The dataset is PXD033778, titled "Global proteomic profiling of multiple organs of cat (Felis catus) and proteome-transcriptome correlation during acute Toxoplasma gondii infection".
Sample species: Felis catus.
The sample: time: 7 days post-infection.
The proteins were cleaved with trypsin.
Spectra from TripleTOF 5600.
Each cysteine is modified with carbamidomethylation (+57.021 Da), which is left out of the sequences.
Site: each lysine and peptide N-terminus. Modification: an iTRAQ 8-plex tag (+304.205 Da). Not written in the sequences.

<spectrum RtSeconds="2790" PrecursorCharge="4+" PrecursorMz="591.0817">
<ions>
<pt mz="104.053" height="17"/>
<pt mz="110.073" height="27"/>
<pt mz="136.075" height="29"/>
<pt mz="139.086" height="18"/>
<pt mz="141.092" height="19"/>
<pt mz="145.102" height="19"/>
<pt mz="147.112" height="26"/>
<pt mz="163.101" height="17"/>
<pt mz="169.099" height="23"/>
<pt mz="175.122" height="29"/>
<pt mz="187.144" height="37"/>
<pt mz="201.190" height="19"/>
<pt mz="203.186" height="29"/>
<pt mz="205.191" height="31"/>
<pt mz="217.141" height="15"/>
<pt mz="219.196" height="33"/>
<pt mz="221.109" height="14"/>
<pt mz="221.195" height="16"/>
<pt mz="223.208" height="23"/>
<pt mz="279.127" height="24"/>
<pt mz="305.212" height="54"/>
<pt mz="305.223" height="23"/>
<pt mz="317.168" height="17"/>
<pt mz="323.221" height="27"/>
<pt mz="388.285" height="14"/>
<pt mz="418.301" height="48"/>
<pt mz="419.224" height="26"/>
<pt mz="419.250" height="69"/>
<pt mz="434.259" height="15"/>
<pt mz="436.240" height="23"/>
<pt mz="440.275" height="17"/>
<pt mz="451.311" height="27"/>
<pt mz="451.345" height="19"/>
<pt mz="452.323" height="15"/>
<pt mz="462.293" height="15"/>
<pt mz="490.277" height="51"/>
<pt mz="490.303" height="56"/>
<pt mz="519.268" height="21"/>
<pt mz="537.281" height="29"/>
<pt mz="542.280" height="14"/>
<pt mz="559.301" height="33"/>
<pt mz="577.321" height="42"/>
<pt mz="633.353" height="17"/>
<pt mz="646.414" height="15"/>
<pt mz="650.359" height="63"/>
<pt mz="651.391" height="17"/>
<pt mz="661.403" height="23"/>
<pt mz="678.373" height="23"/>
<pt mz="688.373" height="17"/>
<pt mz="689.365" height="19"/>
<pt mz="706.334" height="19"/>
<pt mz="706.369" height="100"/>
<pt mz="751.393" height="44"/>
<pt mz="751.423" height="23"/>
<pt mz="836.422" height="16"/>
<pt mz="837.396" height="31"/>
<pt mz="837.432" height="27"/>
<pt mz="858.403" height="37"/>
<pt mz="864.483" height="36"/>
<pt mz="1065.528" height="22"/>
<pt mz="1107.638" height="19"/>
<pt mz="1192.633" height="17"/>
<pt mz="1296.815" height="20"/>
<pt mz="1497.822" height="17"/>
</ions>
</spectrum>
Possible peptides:
1) NASEMIDKLTLTFNR - 99%
Precursor mass error: -0.3 ppm | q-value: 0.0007
Peak annotations: 104.053 is immonium M | 175.122 is y1 | 305.212 is intact tag | 317.168 is y5-NH3 2+ | 419.250 is b1 | 462.293 is a2 | 519.268 is y4-H2O | 537.281 is y4 | 577.321 is b3 | 650.359 is y5 | 678.373 is a4 | 706.369 is b4 | 751.423 is y6 | 837.396 is b5 | 864.483 is y7 | 1065.528 is b7 | 1296.815 is y8 | 1497.822 is b8